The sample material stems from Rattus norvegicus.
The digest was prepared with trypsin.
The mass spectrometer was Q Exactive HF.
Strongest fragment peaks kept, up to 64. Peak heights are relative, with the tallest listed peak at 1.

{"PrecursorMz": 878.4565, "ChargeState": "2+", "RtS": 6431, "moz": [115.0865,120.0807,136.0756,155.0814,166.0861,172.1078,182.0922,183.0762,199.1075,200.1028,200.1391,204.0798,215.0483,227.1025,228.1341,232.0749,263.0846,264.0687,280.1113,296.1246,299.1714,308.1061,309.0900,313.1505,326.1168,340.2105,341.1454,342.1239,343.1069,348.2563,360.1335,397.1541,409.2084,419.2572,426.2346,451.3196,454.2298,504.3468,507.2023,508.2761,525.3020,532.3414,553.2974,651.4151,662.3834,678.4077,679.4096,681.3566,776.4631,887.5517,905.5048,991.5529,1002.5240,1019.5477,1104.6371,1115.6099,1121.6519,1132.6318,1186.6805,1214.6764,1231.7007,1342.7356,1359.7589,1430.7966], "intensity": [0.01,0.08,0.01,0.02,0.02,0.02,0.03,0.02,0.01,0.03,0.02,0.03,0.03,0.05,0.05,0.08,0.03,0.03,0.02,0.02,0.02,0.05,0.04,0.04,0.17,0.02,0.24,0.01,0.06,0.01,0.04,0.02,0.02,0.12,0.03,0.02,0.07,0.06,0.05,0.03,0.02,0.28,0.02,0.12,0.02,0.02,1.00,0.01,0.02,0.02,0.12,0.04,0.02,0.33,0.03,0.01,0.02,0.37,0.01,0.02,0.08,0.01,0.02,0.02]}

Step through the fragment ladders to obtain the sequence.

Since the precursor at m/z 878.4565 has charge 2+, its neutral mass is 1754.898 Da.

y ladder, starting at 19.018 for water plus a proton, read from the C-terminus:
y1 166.0861: +147.0683 = F
y2 326.1168: +160.0307 = C(+57.02)
y3 397.1541: +71.0373 = A
Step from the last y ion to MH+: 1358.75 = a gap that this step does not resolve

Here is the b series, read from the N-terminus and starting from a proton (1.007):
b1 419.2572: +418.2499 = N with the terminal +304.21
b2 532.3414: +113.0842 = L/I
b3 679.4096: +147.0682 = F
b4 776.4631: +97.0535 = P
b5 905.5048: +129.0417 = E
b6 1019.5477: +114.0429 = N
b7 1132.6318: +113.0841 = L/I
b8 1231.7007: +99.0689 = V
b9 1359.7589: +128.0582 = Q
b10 1430.7966: +71.0377 = A
Gap from the last b ion to MH+ - H2O: 307.10 = possibly C(+57.02) + F

So the match is [TMTpro]-NLFPENLVQAC[Carbamidomethyl]F, and its mass works out to 1754.899 Da. Telling L from I takes more than these masses.

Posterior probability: 99%
Explained peaks:
b3: 679.41
b7: 1132.63
b6: 1019.55
b2: 532.34
int PEN: 341.15
y2: 326.12
a3: 651.42
b5: 905.50
b1: 419.26
int AC[Carbamidomethyl]: 232.07
b8: 1231.70
immonium F: 120.08
int PENL: 454.23
a2: 504.35
y2-H2O: 308.11
int PE: 227.10
y4-H2O: 507.20
int NL: 228.13
a6: 991.55
int QAC[Carbamidomethyl]: 360.13
int QA: 200.10
a7: 1104.64
int AC[Carbamidomethyl]-CO: 204.08
b4: 776.46
b10: 1430.80
y3: 397.15
int PENLV: 553.30
b8-NH3: 1214.68
y1: 166.09
int VQA: 299.17
int QA-CO: 172.11
int NL-CO: 200.14
b6-NH3: 1002.52
b9: 1359.76
b3-NH3: 662.38
b7-NH3: 1115.61
int PE-CO: 199.11
int PENLVQ: 681.36
b9-NH3: 1342.74